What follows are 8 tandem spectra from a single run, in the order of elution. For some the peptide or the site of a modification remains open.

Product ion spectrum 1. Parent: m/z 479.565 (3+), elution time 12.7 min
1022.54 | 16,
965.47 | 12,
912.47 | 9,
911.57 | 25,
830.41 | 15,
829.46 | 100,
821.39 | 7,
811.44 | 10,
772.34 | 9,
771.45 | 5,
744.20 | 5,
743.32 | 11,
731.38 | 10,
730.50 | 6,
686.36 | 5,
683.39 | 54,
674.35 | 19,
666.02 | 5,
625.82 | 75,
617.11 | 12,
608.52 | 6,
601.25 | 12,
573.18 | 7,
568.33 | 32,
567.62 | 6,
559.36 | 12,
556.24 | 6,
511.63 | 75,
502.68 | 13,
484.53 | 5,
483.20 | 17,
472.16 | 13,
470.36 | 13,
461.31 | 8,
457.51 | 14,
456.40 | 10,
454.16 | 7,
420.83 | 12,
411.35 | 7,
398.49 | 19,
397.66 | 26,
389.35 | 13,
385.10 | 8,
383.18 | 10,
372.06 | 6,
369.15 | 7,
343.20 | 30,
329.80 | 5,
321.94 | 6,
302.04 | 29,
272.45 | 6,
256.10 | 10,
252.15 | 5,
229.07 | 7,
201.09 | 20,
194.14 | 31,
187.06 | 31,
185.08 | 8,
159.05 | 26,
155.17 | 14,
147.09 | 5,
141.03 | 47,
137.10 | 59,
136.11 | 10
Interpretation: ADDLGK[Label:13C(6)15N(2)]GGNEESTK[Label:13C(6)15N(2)] (confidence 99%)
Molecular formula: C44[13C]12H93N13[15N]4O26
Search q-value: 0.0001
Protein's organism: Homo sapiens
Precursor neutral mass: 1435.673 Da
Order taken from the database: G5-K6, G8-N9
Fragment ions:
829.46  y(8)
511.63  y(10)++
625.82  y(12)++
137.10  y(1)-H2O
683.39  y(13)++
568.33  y(11)++
187.06  b(2)
343.20  y(3)
302.04  b(3)
159.05  a(2)
674.35  y(13)-H2O++
483.20  y(9)++ or b(10)++
1022.54  y(10)
830.41  y(8) iso1
155.17  y(1)
472.16  b(5) or y(4)
601.25  y(5)
965.47  y(9) or b(10)
559.36  y(11)-H2O++
256.10  y(2)
772.34  y(7)

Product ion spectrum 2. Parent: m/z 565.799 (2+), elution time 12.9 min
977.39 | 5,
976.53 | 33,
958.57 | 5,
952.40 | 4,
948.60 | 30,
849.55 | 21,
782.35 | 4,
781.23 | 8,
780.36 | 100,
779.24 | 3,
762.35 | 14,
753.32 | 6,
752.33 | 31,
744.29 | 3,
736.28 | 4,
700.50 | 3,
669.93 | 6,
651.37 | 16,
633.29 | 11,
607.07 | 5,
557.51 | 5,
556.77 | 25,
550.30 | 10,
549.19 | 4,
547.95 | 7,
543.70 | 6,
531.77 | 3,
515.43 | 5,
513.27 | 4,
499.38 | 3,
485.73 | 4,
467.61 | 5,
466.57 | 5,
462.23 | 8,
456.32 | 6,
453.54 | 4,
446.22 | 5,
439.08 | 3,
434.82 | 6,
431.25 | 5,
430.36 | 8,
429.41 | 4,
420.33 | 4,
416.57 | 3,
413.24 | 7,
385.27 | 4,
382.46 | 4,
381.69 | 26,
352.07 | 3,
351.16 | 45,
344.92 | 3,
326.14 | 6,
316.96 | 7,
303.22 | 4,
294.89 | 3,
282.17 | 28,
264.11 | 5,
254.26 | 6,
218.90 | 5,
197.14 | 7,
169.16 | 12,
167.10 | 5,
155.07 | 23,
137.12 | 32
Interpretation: R[Label:13C(6)15N(4)]DPGNTEPVK[Label:13C(6)15N(2)] (confidence 99%)
Molecular formula: C34[13C]12H77N9[15N]6O17
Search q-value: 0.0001
Protein's organism: Homo sapiens
Precursor neutral mass: 1129.583 Da
Order taken from the database: R1-D2, G4-N5, P8-V9
Fragment ions:
780.36  b(7)
351.16  a(3) or y(3)
976.53  b(9)
137.12  y(1)-H2O
752.33  y(7)
282.17  b(2)
381.69  b(7)-H2O++
556.77  precursor-H2O++
155.07  y(1)
849.55  y(8)
651.37  b(6)
762.35  b(7)-H2O
633.29  b(6)-H2O
550.30  b(5)
781.23  b(7) iso1
462.23  y(4)-H2O
753.32  y(7) iso1
977.39  b(9) iso1
264.11  b(2)-H2O
958.57  b(9)-H2O

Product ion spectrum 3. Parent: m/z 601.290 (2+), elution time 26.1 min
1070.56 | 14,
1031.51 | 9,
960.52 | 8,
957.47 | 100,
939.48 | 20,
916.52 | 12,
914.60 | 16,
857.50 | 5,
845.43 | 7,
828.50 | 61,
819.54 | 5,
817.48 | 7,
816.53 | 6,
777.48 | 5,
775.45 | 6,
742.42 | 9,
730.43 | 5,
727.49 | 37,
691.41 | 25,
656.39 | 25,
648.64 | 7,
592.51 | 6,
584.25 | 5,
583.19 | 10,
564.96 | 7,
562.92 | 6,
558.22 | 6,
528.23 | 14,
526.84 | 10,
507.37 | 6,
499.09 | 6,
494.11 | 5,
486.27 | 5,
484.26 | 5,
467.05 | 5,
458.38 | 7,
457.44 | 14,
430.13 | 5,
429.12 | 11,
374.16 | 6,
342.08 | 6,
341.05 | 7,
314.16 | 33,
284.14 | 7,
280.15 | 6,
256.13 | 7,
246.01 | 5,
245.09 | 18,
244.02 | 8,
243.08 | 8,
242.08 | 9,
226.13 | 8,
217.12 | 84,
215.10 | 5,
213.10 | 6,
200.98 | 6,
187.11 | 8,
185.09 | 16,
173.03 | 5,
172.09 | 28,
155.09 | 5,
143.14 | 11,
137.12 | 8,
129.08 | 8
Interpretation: MIETAQVDER[Label:13C(6)15N(4)] (confidence 99%)
Molecular formula: C42[13C]6H82N10[15N]4O19S
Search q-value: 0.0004
Protein's organism: Homo sapiens
Precursor neutral mass: 1200.565 Da
Order taken from the database: none
Fragment ions:
957.47  y(8)
217.12  a(2)
828.50  y(7)
727.49  y(6)
314.16  y(2)
656.39  y(5)
939.48  y(8)-H2O
245.09  b(2)
185.09  y(1)
1070.56  y(9)
528.23  y(4)
429.12  y(3)
526.84  y(9)-H2O++
374.16  b(3)

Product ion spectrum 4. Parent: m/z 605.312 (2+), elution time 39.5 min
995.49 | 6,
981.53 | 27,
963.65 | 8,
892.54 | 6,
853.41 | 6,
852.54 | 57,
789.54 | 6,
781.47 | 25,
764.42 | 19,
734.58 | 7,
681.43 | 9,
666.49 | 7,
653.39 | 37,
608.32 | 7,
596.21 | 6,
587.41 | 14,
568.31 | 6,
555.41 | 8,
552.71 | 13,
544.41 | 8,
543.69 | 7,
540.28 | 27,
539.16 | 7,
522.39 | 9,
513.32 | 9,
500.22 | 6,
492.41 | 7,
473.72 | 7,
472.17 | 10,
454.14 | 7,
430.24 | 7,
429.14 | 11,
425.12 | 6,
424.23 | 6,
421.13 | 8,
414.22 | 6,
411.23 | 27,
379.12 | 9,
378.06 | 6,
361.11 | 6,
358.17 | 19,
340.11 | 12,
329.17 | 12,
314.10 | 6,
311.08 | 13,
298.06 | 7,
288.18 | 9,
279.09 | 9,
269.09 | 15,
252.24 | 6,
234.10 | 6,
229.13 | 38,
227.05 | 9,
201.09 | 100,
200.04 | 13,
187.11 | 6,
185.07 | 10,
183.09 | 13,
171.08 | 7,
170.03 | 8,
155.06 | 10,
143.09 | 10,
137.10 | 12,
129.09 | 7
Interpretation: DLEAQIEAANK[Label:13C(6)15N(2)] (confidence 99%)
Molecular formula: C44[13C]6H84N12[15N]2O20
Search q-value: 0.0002
Protein's organism: Homo sapiens
Precursor neutral mass: 1208.609 Da
Order taken from the database: D1-L2, E7-A9
Fragment ions:
201.09  a(2)
852.54  y(8)
229.13  b(2)
653.39  y(6)
411.23  y(4) or b(4)-H2O
981.53  y(9)
540.28  y(5)
781.47  y(7)
358.17  b(3)
764.42  y(7)-NH3
269.09  y(2)
137.10  y(1)-H2O
340.11  b(3)-H2O or y(3)
429.14  b(4)
155.06  y(1)
539.16  b(5)-H2O
252.24  y(2)-NH3

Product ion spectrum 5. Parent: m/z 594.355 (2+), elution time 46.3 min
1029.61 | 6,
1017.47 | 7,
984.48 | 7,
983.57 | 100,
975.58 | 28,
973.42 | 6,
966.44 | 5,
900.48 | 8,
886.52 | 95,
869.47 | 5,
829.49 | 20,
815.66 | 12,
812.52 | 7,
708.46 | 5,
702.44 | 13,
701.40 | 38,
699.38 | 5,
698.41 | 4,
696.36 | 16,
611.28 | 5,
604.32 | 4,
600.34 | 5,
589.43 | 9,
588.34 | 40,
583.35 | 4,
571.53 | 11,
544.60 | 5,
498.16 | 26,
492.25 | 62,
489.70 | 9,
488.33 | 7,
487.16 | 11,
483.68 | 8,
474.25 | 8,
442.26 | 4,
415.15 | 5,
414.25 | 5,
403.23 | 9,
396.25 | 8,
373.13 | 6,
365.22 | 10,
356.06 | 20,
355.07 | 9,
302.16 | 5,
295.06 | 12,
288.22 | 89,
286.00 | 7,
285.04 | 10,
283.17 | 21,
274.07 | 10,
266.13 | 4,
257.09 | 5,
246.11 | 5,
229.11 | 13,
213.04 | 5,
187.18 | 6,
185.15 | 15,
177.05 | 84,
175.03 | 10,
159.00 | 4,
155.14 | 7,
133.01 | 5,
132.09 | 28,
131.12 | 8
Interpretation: VIC[Carbamidomethyl]ILSHPIK[Label:13C(6)15N(2)] (confidence 85%)
Molecular formula: C48[13C]6H94N12[15N]2O13S
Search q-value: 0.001
Protein's organism: Homo sapiens
Precursor neutral mass: 1186.695 Da
Order taken from the database: V1-I2, S6-H7, P8-I9
Fragment ions:
975.58  y(8)
185.15  a(2)
815.66  y(7)
295.06  y(5)++
365.22  y(3)
355.07  b(3)-H2O
155.14  y(1)
373.13  b(3)
213.04  b(2)

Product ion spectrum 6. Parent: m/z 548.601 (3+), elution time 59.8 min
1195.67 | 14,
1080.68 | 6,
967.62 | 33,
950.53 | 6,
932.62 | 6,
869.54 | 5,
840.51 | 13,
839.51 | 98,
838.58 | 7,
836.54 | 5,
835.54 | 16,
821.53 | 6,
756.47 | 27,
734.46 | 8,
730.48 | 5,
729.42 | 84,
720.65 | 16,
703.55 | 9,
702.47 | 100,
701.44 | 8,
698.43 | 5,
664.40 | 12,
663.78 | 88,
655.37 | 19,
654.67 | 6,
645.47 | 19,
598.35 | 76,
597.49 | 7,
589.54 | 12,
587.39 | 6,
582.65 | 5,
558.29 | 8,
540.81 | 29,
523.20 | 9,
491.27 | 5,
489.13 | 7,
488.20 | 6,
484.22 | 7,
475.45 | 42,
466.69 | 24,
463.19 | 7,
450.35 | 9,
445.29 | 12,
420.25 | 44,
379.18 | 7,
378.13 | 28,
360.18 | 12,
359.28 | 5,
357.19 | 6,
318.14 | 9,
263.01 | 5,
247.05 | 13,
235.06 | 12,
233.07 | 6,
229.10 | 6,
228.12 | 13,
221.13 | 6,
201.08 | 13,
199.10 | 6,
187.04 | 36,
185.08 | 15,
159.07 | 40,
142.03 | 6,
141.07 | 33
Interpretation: GEMMDLQHGSLFLR[Label:13C(6)15N(4)] (confidence 99%)
Molecular formula: C64[13C]6H112N16[15N]4O21S2
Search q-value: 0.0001
Protein's organism: Homo sapiens
Precursor neutral mass: 1642.781 Da
Order taken from the database: G1-E2, F12-L13
Fragment ions:
702.47  y(6)
839.51  y(7)
663.78  y(11)++
729.42  y(12)++
598.35  y(10)++
420.25  y(7)++
475.45  y(8)-H2O++
159.07  a(2)
187.04  b(2)
967.62  y(8)
540.81  y(9)++
645.47  y(5)
185.08  y(1)
1195.67  y(10)
840.51  y(7) iso1
445.29  y(3)
589.54  y(10)-H2O++
703.55  y(6) iso1
318.14  b(3)
558.29  y(4)
484.22  y(8)++
950.53  y(8)-NH3
821.53  y(7)-H2O
1080.68  y(9)
491.27  b(9)-H2O++

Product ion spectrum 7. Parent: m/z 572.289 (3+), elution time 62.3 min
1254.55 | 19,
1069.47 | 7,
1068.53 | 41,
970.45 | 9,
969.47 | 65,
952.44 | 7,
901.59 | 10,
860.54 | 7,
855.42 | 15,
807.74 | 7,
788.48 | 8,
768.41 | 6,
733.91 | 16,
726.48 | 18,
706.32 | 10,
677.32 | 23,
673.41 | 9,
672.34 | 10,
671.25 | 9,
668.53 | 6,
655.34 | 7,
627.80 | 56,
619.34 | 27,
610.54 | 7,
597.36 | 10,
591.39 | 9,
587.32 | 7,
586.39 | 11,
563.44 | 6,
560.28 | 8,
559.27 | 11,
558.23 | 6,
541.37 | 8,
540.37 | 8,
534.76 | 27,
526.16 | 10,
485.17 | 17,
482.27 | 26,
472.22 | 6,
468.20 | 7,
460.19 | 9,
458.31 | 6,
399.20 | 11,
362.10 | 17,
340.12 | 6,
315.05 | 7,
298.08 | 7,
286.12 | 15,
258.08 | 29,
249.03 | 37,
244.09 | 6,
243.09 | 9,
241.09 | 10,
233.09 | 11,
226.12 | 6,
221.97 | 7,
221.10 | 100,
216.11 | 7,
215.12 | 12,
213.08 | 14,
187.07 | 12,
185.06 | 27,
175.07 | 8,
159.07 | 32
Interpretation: TFLVWVNEEDH[Carbamidomethyl]LR (confidence 65%)
Precursor neutral mass: 1713.845 Da
Fragment ions:
221.10  a(2)
969.47  y(7)
627.80  y(9)++
1068.53  y(8)
249.03  b(2)
159.07  immonium W
534.76  y(8)++
482.27  y(3)
677.32  y(10)++
1254.55  y(9)
726.48  y(5)
485.17  y(7)++
362.10  b(3)
733.91  y(11)++
286.12  y(6)+++
855.42  y(6)
597.36  y(4)
970.45  y(7) iso1
175.07  y(1)
860.54  b(7)
952.44  y(7)-NH3
1069.47  y(8) iso1
668.53  y(10)-H2O++

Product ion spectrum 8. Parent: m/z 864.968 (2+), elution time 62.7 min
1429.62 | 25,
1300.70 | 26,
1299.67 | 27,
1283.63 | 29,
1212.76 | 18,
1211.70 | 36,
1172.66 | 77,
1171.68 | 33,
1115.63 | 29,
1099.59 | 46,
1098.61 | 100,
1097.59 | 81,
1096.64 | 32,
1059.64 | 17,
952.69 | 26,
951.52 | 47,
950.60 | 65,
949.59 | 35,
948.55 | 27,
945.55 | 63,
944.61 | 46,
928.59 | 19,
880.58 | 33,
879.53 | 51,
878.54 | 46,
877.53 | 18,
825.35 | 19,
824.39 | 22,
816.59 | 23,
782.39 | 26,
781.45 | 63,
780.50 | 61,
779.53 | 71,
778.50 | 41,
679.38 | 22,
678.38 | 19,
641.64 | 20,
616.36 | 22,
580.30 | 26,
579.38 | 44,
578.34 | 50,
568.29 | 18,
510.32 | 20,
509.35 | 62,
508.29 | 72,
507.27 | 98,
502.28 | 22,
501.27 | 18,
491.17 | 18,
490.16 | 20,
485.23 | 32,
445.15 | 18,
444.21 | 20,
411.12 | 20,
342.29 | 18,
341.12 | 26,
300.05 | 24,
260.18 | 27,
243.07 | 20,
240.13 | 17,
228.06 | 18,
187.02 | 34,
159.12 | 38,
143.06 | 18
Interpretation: SVIEQGGIQ[Deamidated]TVDQLIK (confidence 95%)
Molecular formula: C75H129N19O27
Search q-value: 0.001
Protein's organism: Homo sapiens
Precursor neutral mass: 1727.921 Da
Order taken from the database: S1-V2, E4-Q5, G7-I8, T10-V11, Q13-L14, I15-K16
Fragment ions:
1172.66  y(11)
945.55  y(8)
159.12  a(2)
187.02  b(2)
1115.63  y(10)
1283.63  y(12)-NH3
260.18  y(2)
1429.62  y(13)
300.05  b(3)
816.59  y(7)
616.36  y(5)
411.12  b(4)-H2O
928.59  y(8)-NH3
501.27  y(4)

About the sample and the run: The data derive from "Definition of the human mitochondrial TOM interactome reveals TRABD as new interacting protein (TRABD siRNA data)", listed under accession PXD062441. In terms of species, the sample is from Homo sapiens. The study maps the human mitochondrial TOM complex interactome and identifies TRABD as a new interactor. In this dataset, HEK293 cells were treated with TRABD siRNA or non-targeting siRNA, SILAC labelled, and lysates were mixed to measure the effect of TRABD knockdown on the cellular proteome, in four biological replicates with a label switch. Experimental condition: strain: HEK293 Flp-In T-REx; material: whole cell lysate; medium: SILAC DMEM high glucose with 10% dialyzed FBS; time: 72 h after siRNA transfection; silac mix: TRABD siRNA versus non-targeting siRNA. Proteolysis: trypsin. Measured on Orbitrap Ascend (HCD). Fragment m/z values are accurate only to about 0.5.